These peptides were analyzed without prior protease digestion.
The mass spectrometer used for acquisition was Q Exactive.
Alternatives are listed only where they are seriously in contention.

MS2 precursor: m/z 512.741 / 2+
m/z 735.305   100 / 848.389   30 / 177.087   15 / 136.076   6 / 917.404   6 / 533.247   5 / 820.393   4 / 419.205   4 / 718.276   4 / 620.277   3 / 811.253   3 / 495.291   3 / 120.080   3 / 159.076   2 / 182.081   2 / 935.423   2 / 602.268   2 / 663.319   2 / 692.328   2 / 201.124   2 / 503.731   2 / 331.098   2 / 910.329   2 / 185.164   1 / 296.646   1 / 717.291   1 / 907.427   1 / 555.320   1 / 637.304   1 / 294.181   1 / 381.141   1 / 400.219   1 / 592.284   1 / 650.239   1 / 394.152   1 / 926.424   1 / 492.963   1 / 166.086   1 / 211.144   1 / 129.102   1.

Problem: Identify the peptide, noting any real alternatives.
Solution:
- RFDNSDLSA (near certain)

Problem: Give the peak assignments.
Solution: 120.080 F immonium; 159.076 y2-H2O; 177.087 y2; 201.124 internal LS; 419.205 b3; 503.731 prec-H2O 2+; 533.247 b4; 592.284 a5; 602.268 b5-H2O; 620.277 b5; 717.291 b6-H2O; 718.276 b6-NH3; 735.305 b6; 820.393 a7; 848.389 b7; 907.427 a8; 917.404 b8-H2O; 935.423 b8

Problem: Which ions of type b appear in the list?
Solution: b3, b4, b5, b6, b7 and b8.

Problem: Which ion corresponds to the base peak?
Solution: The signal at m/z 735.305 corresponds to b6, namely the first 6 residues (RFDNSD), charge 1+.